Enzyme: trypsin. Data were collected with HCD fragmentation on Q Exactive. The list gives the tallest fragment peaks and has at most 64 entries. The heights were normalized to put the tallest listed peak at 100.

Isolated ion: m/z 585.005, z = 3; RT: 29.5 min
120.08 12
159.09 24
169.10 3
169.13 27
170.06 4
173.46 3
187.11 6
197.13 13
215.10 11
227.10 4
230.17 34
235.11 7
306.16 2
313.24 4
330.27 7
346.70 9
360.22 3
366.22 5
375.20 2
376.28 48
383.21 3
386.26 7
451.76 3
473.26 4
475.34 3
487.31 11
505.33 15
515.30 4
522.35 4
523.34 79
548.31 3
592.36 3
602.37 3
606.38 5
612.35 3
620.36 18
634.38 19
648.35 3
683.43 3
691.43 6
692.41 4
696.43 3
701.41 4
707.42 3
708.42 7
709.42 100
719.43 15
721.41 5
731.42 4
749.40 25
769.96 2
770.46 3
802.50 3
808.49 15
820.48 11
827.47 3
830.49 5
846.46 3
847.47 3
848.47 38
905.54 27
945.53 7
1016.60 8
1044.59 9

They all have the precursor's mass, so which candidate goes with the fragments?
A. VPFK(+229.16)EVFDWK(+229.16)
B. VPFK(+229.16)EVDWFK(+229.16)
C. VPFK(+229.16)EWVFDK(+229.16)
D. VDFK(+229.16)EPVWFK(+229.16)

D
Matches (b and y ions) = 4 for A, 7 for B, 5 for C and 15 for D.

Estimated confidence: almost certain
Annotated peaks: 376.28 = y1 +K(+229.16); 523.34 = y2 +F; 709.42 = y3 +W; 808.49 = y4 +V; 905.54 = y5 +P; 696.43 = y7++ +K(+229.16)E; 769.96 = y8++ +F; 827.47 = y9++ +D; 215.10 = b2 +VD; 719.43 = b4 +FK(+229.16); 360.22 = b4++; 848.47 = b5 +E; 945.53 = b6 +P; 473.26 = b6++; 1044.59 = b7 +V; 505.33 = y2-H2O; 346.70 = y3-NH3++; 187.11 = a2; 691.43 = a4; 820.48 = a5; 1016.60 = a7; 169.13 = internal PV-CO; 197.13 = internal PV; 227.10 = internal EP; 383.21 = internal PVW; 487.31 = internal K(+229.16)E; 620.36 = internal DFK(+229.16); 634.38 = internal FK(+229.16)E; 683.43 = internal K(+229.16)EPV; 731.42 = internal FK(+229.16)EP; 749.40 = internal DFK(+229.16)E; 120.08 = F immonium; 159.09 = W immonium; 230.17 = whole tag; 770.46 = y8++ isotope